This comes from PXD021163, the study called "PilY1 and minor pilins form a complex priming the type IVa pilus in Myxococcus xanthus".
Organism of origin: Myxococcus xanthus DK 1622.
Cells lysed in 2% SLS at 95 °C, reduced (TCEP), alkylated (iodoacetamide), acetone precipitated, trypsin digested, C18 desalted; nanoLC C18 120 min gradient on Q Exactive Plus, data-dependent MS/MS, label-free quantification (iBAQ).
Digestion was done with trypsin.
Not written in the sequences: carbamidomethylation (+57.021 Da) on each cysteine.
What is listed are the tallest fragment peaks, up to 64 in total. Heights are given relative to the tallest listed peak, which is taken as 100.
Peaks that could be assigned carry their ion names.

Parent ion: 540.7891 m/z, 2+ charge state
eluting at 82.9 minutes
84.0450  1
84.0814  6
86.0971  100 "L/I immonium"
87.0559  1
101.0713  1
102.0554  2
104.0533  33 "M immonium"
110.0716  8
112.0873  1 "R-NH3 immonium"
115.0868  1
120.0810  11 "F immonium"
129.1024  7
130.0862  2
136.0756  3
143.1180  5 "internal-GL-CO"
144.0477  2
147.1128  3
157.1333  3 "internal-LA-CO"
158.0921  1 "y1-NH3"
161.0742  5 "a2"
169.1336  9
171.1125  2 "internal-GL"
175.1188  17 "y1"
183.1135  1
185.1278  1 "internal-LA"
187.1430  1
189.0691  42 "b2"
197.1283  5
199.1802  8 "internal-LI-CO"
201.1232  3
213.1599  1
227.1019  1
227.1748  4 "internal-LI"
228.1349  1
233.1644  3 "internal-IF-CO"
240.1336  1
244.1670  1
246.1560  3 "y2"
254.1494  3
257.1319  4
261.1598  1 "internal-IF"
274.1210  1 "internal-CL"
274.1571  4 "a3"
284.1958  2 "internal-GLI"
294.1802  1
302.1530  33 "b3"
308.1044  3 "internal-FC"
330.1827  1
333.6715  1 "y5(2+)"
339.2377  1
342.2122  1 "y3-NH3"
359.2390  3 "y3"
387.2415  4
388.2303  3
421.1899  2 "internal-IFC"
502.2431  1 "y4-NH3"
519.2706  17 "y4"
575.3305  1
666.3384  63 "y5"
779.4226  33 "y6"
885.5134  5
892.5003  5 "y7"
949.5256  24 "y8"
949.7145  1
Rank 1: MGLIFCLAR
Reliability: 99%
Not ruled out: none close
Modifications: only the fixed ones; Calculated mass: 1079.5620 Da; Intensity explained: 83%; Taxon: Myxococcus xanthus; Measured neutral mass: 1079.564 Da; Order not shown by the fragments: none